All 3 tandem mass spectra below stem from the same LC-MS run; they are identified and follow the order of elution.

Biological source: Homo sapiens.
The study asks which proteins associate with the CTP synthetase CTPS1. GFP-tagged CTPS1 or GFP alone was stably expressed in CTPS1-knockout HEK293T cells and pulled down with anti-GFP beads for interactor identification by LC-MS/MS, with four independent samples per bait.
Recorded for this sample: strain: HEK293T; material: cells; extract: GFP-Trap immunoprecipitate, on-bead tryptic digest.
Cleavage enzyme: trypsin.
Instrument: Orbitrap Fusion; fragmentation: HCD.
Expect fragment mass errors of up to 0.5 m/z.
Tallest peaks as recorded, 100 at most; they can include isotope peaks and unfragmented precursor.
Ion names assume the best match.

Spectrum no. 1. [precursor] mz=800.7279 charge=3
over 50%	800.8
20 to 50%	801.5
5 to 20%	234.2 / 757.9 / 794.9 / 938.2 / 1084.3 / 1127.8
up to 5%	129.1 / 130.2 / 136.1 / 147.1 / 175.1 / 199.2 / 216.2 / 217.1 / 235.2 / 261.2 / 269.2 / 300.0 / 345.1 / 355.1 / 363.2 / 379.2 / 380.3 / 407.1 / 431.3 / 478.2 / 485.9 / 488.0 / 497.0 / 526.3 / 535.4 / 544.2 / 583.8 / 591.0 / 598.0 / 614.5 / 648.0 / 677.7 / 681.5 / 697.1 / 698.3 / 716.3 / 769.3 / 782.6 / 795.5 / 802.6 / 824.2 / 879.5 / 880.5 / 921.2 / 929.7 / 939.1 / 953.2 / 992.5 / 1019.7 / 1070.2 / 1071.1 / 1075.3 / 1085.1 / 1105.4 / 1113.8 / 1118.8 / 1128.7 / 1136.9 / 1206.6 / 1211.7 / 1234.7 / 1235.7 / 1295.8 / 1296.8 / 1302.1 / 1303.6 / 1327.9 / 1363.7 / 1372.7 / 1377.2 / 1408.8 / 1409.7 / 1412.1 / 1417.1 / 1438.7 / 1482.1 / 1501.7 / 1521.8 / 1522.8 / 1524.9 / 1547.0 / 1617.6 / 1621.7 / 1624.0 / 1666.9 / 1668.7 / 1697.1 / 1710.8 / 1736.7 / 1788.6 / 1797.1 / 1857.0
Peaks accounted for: y(1) 147.1, y(2) 234.2, y(3) 363.2, y(4) 526.3, y(9)^2 583.8, y(10) 1295.8, y(11) 1408.8, y(12) 1521.8, y(15) 1857.0, y(18)^3 757.9, b(4) 544.2, b(6) 716.3, b(7) 879.5, b(8) 992.5, b(8)^2 497.0, b(9) 1105.4, b(10) 1234.7, b(13)^2 824.2, b(15)^2 938.2, b(16)^2 1019.7, b(17)^2 1084.3, b(18)^2 1127.8, y(1)-H2O 129.1, y(2)-H2O 216.2, y(3)-H2O 345.1, b(2)-NH3 269.2, b(17)-H2O^2 1075.3, b(18)-H2O^2 1118.8, prec-H2O^3 794.9, imm(Y) 136.1, b(7) 13C 880.5, b(10) 13C 1235.7, y(10) 13C 1296.8, y(11) 13C 1409.7, y(12) 13C 1522.8
Assignment: EREEATYLLEQQRLDYESK
Probability: 0.98
Molecular formula: C103H162N28O38
Monoisotopic mass: 2399.1605 Da
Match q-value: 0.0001
Protein match: Kinesin-like protein KIF1A (KIF1A, Q12756)

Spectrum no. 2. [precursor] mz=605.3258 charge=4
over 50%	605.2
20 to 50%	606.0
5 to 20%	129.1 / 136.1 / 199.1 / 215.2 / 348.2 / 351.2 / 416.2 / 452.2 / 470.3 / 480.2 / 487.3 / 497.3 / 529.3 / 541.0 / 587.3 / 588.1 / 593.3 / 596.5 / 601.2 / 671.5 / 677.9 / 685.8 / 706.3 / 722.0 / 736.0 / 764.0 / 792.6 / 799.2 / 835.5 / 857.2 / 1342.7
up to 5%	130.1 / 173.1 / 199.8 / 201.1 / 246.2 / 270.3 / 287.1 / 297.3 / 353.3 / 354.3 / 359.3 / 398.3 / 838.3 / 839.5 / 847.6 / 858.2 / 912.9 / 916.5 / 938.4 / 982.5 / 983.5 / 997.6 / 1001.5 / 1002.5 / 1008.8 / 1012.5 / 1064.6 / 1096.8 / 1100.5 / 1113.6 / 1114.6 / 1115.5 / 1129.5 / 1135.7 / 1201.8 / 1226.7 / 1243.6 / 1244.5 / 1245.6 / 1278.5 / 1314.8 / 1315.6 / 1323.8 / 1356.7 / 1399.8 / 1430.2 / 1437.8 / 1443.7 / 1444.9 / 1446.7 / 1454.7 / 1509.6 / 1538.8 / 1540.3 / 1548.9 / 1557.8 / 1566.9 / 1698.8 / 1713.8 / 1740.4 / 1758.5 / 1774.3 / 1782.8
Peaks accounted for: y(3) 351.2, y(4) 480.2, y(5) 593.3, y(5)^2 297.3, y(6) 706.3, y(7) 835.5, b(3) 270.3, b(5) 470.3, b(12) 1226.7, b(13)^2 671.5, b(14)^2 736.0, b(15)^2 792.6, b(16)^2 857.2, b(4)-H2O 353.3, b(10)-NH3 982.5, b(13)-H2O 1323.8, b(15)-NH3 1566.9, a(2) or y(1)-H2O 129.1, prec-H2O^4 601.2
Assignment: GVITVKDGKTLNDELEIIEGM[+15.9949]K
Probability: 0.90
Molecular formula: C104H180N26O37S
Monoisotopic mass: 2417.2723 Da
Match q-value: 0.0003
Protein match: 60 kDa heat shock protein, mitochondrial (HSPD1, P10809)

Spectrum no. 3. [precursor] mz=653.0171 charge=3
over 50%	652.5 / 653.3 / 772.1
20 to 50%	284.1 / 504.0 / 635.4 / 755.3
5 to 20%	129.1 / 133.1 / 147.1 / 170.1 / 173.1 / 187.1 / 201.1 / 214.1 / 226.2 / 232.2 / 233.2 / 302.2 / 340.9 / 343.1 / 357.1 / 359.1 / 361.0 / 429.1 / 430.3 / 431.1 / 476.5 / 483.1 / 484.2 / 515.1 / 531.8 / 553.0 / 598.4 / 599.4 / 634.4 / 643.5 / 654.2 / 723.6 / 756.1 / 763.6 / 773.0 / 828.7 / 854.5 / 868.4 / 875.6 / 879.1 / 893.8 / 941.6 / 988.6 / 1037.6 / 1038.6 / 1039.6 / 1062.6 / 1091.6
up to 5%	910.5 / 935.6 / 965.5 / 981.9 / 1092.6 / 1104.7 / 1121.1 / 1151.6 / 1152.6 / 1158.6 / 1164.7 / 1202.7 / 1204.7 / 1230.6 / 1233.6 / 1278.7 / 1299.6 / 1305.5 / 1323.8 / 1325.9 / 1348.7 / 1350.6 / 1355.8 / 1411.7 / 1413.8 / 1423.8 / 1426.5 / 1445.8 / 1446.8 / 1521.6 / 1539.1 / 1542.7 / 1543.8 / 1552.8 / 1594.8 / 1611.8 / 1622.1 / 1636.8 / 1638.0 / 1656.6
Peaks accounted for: y(1) 147.1, y(9) 1104.7, y(10) 1233.6, y(11) 1348.7, y(12) 1445.8, y(12)^2 723.6, y(13) 1542.7, y(13)^2 772.1, y(13)^3 515.1, y(14)^2 828.7, y(15)^2 879.1, y(16)^2 935.6, b(2) 201.1, b(3) 302.2, b(11)^2 635.4, y(1)-H2O 129.1, b(3)-H2O 284.1, a(2) 173.1, b(9)^2 or a(5) 484.2, y(9)^2 or y(14)^3 553.0, y(13) 13C 1543.8
Assignment: SITLPPDEIFRNLENAK
Probability: 0.99
Molecular formula: C87H141N23O28
Monoisotopic mass: 1956.0316 Da
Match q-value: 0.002
Protein match: 4'-phosphopantetheine phosphatase (PANK4, Q9NVE7)